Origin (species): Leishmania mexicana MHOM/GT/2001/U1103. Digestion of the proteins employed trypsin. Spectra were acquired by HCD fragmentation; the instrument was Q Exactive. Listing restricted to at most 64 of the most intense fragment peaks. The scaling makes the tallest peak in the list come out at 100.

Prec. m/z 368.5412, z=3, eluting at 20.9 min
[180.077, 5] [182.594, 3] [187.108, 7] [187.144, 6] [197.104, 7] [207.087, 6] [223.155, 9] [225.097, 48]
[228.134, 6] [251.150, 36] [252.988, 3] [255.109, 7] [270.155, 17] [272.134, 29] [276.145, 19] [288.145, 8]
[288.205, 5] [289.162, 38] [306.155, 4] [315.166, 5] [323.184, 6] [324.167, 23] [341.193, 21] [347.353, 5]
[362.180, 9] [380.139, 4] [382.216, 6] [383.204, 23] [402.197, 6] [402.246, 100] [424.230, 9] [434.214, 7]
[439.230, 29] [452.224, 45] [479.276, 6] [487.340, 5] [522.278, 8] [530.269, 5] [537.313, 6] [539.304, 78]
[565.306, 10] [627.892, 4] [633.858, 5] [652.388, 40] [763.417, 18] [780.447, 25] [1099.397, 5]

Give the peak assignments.
y2 289.162
y3 402.246
y4 539.304
y4++ 270.155
y5 652.388
y6 780.447
b2 225.097
b3 324.167
b4 452.224
b5 565.306
y2-NH3 272.134
y4-NH3 522.278
y6-NH3 763.417
y6-NH3++ 382.216
b2-H2O 207.087
b3-H2O 306.155
b4-H2O 434.214
a2 197.104
a4 424.230
a5 537.313
internal SV 187.108
internal LH-CO 223.155
internal VQ 228.134
internal LH 251.150
internal SVQ 315.166

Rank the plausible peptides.
HSVQLHLNR, almost certain, 99%

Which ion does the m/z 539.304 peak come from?
m/z 539.304 is y4: the last 4 residues (HLNR), charge 1+.

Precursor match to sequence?
Referenced to the computed m/z of 368.5405, the error is +2.0 ppm.

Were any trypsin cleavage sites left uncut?
Missed cleavages: none.